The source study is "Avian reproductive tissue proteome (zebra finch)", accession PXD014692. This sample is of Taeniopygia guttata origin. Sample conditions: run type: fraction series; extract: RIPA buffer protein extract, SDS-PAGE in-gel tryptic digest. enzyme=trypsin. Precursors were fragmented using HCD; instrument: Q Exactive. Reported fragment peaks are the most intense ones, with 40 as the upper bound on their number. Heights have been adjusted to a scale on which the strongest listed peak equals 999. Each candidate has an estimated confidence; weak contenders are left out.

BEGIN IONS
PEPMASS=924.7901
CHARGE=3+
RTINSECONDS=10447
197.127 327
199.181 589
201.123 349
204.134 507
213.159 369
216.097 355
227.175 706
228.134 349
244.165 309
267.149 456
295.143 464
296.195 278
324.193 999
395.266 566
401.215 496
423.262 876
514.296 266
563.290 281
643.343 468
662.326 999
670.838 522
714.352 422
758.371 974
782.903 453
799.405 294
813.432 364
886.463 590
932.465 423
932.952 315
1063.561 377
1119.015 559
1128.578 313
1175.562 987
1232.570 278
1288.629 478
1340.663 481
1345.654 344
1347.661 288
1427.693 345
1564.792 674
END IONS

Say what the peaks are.
401.215 y3, 514.296 y4, 643.343 y5, 758.371 y6, 886.463 y7, 1128.578 y9, 1340.663 y11, 670.838 y11^2, 1427.693 y12, 714.352 y12^2, 799.405 y14^2, 932.465 y16^2, 1119.015 y19^2, 324.193 b3, 423.262 b4, 1175.562 b10, 1232.570 b11, 1345.654 b12, 662.326 y11-NH3^2, 197.127 a2, 296.195 a3, 395.266 a4, 201.123 internal IS, 213.159 internal LV

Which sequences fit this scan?
- (pyro)-QLVVLDEEHEGISPDELKDELPER: 0.99

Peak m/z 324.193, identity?
The ion observed at m/z 324.193 is b3. It represents the first 3 residues (QLV), charge 1+.

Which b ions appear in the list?
b3, b4, b10, b11 and b12.